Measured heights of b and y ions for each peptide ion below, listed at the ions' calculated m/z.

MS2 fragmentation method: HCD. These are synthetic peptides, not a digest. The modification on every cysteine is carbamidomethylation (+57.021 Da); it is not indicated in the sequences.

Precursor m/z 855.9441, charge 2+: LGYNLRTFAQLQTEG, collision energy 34
(171.113 5) [b2+]
(205.082 8) [y2+]
(306.130 25) [y3+]
(334.176 4) [b3+]
(434.188 5) [y4+]
(448.219 9) [b4+]
(483.264 6) [b8++]
(518.782 10) [b9++]
(547.272 3) [y5+]
(561.303 5) [b5+]
(582.812 24) [b10++]
(639.354 10) [b11++]
(703.383 3) [b12++]
(717.404 19) [b6+]
(753.907 3) [b13++]
(818.452 10) [b7+]
(965.520 21) [b8+]
(1036.557 49) [b9+]
(1150.585 5) [y10+]
(1164.616 100) [b10+]
(1277.700 47) [b11+]
(1405.759 28) [b12+]

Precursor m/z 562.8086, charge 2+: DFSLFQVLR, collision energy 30
(175.119 12) [y1+]
(263.103 34) [b2+]
(288.203 10) [y2+]
(331.703 5) [y5++]
(350.135 25) [b3+]
(387.271 14) [y3+]
(463.219 3) [b4+]
(515.330 35) [y4+]
(662.398 98) [y5+]
(775.482 35) [y6+]
(862.515 100) [y7+]

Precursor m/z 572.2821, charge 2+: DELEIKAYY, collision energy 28
(182.081 41) [y1+]
(245.077 100) [b2+]
(345.145 10) [y2+]
(358.161 18) [b3+]
(416.182 2) [y3+]
(450.247 7) [y7++]
(487.203 16) [b4+]
(544.277 24) [y4+]
(600.288 6) [b5+]
(657.361 36) [y5+]
(728.383 2) [b6+]
(786.403 34) [y6+]
(799.420 20) [b7+]
(899.487 27) [y7+]
(962.483 14) [b8+]

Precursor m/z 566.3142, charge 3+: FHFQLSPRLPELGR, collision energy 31
(175.119 4) [y1+]
(285.135 43) [b2+]
(345.224 4) [y3+]
(432.203 6) [b3+]
(469.283 3) [y8++]
(512.799 6) [y9++]
(569.341 8) [y10++]
(571.320 3) [y5+]
(633.370 23) [y11++]
(684.404 1) [y6+]
(706.904 100) [y12++]
(775.434 3) [y13++]

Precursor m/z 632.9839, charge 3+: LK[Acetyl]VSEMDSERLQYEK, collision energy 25
(147.113 2) [y1+]
(284.197 24) [b2+]
(383.265 6) [b3+]
(526.772 3) [y8++]
(649.806 3) [y10++]
(714.327 4) [y11++]
(757.843 44) [y12++]
(807.377 100) [y13++]
(892.430 15) [y14++]

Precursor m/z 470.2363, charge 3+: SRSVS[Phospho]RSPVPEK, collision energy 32
(147.113 44) [y1+]
(244.140 5) [b2+]
(276.155 9) [y2+]
(373.208 39) [y3+]
(377.174 6) [b6++]
(420.690 11) [b7++]
(469.216 14) [b8++]
(518.750 100) [b9++]
(567.277 5) [b10++]
(631.798 29) [b11++]
(656.361 5) [y6+]
(1036.494 4) [b9+]